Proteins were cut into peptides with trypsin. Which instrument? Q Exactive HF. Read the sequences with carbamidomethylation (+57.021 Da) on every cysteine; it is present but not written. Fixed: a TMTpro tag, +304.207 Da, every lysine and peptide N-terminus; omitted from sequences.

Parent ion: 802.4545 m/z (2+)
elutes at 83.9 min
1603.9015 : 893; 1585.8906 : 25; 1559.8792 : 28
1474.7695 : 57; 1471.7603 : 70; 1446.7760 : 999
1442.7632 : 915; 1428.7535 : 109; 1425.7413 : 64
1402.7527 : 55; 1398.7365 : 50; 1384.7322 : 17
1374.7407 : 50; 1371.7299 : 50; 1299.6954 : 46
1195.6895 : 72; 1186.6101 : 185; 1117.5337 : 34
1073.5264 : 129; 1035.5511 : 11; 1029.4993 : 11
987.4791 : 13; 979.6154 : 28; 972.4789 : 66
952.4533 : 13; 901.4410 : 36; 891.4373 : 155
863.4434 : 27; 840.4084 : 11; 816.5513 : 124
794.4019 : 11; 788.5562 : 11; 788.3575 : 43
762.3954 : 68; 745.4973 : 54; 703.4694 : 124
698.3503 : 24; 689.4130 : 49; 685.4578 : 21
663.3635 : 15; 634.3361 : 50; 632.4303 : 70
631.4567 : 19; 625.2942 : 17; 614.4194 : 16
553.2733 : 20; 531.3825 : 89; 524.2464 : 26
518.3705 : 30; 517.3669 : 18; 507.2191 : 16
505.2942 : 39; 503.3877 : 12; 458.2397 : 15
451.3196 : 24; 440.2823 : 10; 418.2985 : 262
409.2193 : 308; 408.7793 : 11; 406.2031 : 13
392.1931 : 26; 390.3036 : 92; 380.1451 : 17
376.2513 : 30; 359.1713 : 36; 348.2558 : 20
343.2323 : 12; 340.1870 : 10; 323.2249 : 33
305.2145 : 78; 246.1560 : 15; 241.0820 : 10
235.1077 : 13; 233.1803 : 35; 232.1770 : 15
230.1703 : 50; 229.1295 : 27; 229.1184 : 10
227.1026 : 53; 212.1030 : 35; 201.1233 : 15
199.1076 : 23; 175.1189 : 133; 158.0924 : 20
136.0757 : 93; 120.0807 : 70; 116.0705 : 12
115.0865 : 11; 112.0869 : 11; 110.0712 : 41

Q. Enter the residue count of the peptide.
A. Residues: 11.

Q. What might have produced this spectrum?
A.
1. LITAIYTDYAR (99%)

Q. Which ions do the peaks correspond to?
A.
175.1189 y1+
246.1560 y2+
409.2193 y3+
524.2464 y4+
625.2942 y5+
788.3575 y6+
901.4410 y7+
972.4789 y8+
1073.5264 y9+
1186.6101 y10+
418.2985 b1+
531.3825 b2+
632.4303 b3+
703.4694 b4+
816.5513 b5+
979.6154 b6+
1195.6895 b8+
158.0924 y1-NH3+
229.1295 y2-NH3+
392.1931 y3-NH3+
507.2191 y4-NH3+
614.4194 b3-H2O+
685.4578 b4-H2O+
390.3036 a1+
503.3877 a2+
788.5562 a5+
1603.9015 prec+
380.1451 internal-YTD
112.0869 immonium R-NH3
136.0757 immonium Y
305.2145 cleaved tag

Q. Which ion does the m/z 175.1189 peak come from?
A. Assignment for m/z 175.1189: y1+, i.e. the last residue (R), charge 1+.

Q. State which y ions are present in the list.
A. y1, y2, y3, y4, y5, y6, y7, y8, y9 and y10.